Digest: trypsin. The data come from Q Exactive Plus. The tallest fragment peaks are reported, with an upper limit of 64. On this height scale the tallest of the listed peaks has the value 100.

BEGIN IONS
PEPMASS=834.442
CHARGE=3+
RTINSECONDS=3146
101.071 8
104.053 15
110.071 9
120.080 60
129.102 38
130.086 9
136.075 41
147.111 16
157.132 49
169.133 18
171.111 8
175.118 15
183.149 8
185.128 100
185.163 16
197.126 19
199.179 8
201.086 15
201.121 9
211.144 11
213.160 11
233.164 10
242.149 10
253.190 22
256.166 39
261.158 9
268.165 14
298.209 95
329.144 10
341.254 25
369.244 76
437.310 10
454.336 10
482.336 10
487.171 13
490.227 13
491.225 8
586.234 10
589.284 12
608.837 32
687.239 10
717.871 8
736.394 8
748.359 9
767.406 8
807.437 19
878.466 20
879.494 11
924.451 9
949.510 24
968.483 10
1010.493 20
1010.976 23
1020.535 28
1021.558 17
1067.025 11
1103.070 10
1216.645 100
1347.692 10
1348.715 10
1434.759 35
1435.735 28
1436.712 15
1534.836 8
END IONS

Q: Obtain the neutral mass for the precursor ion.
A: The value is 2500.304 Da, the product of (m/z − 1.00728) and 3.

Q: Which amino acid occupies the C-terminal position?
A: Lysine (K).

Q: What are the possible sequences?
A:
1. LALALGDENAVSMPVAAAANEAFKK: 99%

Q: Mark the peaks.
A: 104.05 Imm-M, 120.08 Imm-F, 129.10 y1-H2O, 130.09 y1-NH3, 147.11 y1, 157.13 a2, 169.13 int. PV-CO, 171.11 int. LG, 185.13 b2, 197.13 int. PV, 201.09 int. EA, 242.15 int. ALG, 256.17 int. ALA, 268.17 int. PVA, 298.21 b3, 341.25 a4, 369.24 b4, 454.34 a5, 482.34 b5, 608.84 y12 2+, 717.87 y14 2+, 736.39 y6, 767.41 y15 2+, 807.44 y7, 878.47 y8, 924.45 y18 2+, 949.51 y9, 968.48 b10, 1010.49 y20 2+, 1020.54 y10, 1067.03 y21 2+, 1216.65 y12, 1347.69 y13, 1434.76 y14

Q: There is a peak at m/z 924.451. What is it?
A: m/z 924.451 is assigned as y18 2+, that is, the last 18 residues (ENAVSMPVAAAANEAFKK), charge 2+.